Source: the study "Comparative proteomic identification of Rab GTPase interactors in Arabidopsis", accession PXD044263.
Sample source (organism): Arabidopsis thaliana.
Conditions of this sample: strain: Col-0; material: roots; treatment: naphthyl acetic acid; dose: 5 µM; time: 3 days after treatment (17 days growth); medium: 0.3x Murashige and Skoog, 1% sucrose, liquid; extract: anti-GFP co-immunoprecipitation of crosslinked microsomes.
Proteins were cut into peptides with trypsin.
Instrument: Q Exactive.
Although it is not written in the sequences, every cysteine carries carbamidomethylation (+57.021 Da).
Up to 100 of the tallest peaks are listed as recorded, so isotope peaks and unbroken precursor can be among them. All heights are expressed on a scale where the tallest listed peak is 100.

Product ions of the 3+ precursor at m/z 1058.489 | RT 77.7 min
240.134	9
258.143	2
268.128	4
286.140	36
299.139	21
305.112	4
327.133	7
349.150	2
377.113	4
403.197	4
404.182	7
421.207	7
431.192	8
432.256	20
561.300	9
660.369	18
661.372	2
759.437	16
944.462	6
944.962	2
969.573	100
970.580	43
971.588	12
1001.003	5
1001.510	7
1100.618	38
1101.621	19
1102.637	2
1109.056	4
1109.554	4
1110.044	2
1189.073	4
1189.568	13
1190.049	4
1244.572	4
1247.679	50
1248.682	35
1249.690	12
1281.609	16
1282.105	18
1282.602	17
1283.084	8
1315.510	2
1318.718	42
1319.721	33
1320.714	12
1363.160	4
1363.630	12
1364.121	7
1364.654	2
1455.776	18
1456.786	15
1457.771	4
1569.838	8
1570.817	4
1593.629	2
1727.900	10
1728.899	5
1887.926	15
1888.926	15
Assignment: EGVYYGQCSEICGTNHAFMPIVVEAVSR
Confidence: confident
Molecular formula: C137H209N37O44S3
Monoisotopic mass: 3172.4416 Da
Share of listed intensity explained: 88%
Bond coverage: 17 of 27
Protein match: Cytochrome c oxidase subunit 2 (COX2, P93285)
Residues: 215-242
Precursor neutral mass: 3172.445 Da
Labelled peaks: a_3 258.143, b_3-H2O 268.128, b_3 286.140, internal-YY-CO 299.139, internal-YY 327.133, internal-YGQ 349.150, internal-CSE 377.113, b_4-H2O 431.192, y_4 432.256, y_5 561.300, y_6 660.369, y_6 M+1 661.372, y_7 759.437, y_17²⁺ 944.462, y_17²⁺ M+1 944.962, y_9 969.573, y_9 M+1 970.580, y_9 M+2 971.588, y_18²⁺ 1001.003, y_18²⁺ M+1 1001.510, y_10 1100.618, y_10 M+1 1101.621, y_20²⁺ 1109.056, y_20²⁺ M+1 1109.554, y_21²⁺ 1189.073, y_22-NH3²⁺ 1244.572, y_11 1247.679, y_11 M+1 1248.682, y_11 M+2 1249.690, y_23²⁺ 1281.609, y_23²⁺ M+1 1282.105, y_23²⁺ M+2 1282.602, y_12 1318.718, y_12 M+1 1319.721, y_12 M+2 1320.714, y_13 1455.776, y_13 M+1 1456.786, y_14 1569.838, y_16 1727.900, y_16 M+1 1728.899, y_17 1887.926, y_17 M+1 1888.926